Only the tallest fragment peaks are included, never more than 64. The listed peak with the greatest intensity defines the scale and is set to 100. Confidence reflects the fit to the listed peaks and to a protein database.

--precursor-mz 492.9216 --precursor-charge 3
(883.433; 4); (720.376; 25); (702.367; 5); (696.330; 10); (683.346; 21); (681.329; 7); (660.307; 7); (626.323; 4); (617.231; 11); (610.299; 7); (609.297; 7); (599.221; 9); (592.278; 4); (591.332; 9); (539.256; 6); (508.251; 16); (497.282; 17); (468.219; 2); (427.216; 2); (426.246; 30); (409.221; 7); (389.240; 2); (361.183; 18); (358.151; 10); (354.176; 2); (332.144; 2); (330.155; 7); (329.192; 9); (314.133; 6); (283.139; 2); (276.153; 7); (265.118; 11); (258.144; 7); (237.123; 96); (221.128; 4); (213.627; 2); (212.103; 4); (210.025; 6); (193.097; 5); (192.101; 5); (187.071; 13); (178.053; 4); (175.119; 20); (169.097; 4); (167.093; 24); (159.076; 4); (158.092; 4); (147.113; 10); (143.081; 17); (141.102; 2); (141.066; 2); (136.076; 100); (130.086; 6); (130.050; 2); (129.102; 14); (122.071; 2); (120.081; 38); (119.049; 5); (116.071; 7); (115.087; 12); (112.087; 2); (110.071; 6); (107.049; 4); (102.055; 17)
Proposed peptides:
- AAAGGPGGAALGEAPPGR - 99%
PTMs: none
Source protein: Cerebellin-3 (CBLN3, Q6UW01)
Residues: 54-71
Species: Homo sapiens
Residues whose order the peaks leave open: A3-G8, P16-G17
Assigned peaks: [(102.055, "immonium E"), (112.087, "immonium R-NH3"), (115.087, "a2"), (143.081, "b2"), (158.092, "y1-NH3"), (175.119, "y1"), (212.103, "internal GGP"), (213.627, "y4²⁺"), (283.139, "internal AGGP"), (329.192, "y3"), (354.176, "internal PGGAA"), (409.221, "y4-NH3"), (426.246, "y4"), (497.282, "y5"), (539.256, "b8"), (592.278, "b9-H2O"), (609.297, "y6-NH3"), (610.299, "b9"), (626.323, "y6"), (681.329, "b10"), (683.346, "y7")]

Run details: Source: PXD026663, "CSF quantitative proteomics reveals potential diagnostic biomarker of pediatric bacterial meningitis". The sample analysed here came from Homo sapiens. Sample details: material: cerebrospinal fluid. Enzymatic digestion was performed using trypsin. Acquisition instrument: Q Exactive. Fragment peaks have been charge-reduced to 1+ wherever their charge could be determined.